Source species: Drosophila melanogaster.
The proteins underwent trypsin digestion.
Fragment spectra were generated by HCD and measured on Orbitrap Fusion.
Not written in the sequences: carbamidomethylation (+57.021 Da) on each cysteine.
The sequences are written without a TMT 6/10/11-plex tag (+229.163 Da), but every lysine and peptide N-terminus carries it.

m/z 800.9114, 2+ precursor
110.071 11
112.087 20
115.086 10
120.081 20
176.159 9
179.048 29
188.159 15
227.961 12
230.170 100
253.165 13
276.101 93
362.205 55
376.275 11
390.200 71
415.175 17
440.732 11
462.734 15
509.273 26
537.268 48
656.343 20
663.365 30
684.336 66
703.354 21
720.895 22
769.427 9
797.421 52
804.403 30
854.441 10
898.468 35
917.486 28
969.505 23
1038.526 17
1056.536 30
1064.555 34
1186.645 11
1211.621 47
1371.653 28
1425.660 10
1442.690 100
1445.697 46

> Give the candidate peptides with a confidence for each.
1. CFFLTASLRPC, firm

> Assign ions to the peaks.
112.09 (immonium R-NH3); 120.08 (immonium F); 179.05 (y_1); 230.17 (cleaved tag); 276.10 (y_2); 362.21 (a_1); 390.20 (b_1); 415.18 (y_3-NH3); 509.27 (a_2); 537.27 (b_2); 656.34 (a_3); 663.37 (b_9^2+); 684.34 (b_3); 703.35 (y_6); 769.43 (a_4); 797.42 (b_4); 804.40 (y_7); 898.47 (b_5); 917.49 (y_8); 969.51 (b_6); 1038.53 (b_7-H2O); 1056.54 (b_7); 1064.56 (y_9); 1211.62 (y_10)

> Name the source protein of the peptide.
Protein no-on-transient A (nonA, Q04047), residues 440 to 450 (shared; other genes: 2).

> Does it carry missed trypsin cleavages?
No, none.

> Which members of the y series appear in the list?
y1, y2, y6, y7, y8, y9 and y10.

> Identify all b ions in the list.
b1, b2, b3, b4, b5, b6, b7 and b9.